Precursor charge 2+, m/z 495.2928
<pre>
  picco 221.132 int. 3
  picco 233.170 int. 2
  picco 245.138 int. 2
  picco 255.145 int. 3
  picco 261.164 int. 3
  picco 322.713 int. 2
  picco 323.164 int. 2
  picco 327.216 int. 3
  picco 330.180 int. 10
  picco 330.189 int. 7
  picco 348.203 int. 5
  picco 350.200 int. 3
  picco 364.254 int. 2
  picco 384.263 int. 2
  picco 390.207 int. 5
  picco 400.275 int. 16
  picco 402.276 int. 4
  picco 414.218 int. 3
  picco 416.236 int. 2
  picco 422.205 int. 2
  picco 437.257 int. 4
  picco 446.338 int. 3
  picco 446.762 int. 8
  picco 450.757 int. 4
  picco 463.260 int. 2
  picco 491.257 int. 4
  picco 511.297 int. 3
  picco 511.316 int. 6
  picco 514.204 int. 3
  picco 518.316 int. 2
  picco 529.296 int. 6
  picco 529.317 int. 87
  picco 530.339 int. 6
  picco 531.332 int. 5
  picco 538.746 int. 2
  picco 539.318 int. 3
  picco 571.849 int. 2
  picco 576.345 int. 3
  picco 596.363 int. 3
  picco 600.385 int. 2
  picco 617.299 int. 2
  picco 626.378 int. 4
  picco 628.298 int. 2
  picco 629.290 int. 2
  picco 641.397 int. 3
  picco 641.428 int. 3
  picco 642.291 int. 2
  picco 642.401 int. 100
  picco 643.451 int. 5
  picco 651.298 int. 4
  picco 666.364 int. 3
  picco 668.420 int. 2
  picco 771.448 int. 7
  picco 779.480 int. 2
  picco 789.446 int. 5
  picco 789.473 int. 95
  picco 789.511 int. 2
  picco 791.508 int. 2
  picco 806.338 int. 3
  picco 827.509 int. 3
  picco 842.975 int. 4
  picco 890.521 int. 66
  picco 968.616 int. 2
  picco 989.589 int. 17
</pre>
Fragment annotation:
y2-NH3 255.145
b3-H2O 330.180
y4-H2O 511.297
y4 529.317
y5 642.401
y6-H2O 771.448
y6 789.473
y7 890.521
Proposed sequence: VTFIEKPR
Confidence in the match: 98%
Not ruled out: none found
Formula: C46H76N12O12 | Calculated monoisotopic mass: 988.5706 Da | Precursor mass error: +0.5 ppm | Explained intensity: 64% | Backbone bonds with an ion: 4 of 7 | Stretches of unproven order: E5-R8

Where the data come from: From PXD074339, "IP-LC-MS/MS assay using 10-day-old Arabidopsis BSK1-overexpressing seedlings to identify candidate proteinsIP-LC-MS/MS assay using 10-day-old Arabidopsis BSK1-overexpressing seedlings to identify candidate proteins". In terms of species, the sample is from Arabidopsis thaliana. Sample conditions: material: seedlings; time: 10 days; extract: anti-GFP immunoprecipitation. The protease used was trypsin. The spectra come from timsTOF Pro, and fragmentation was by CID.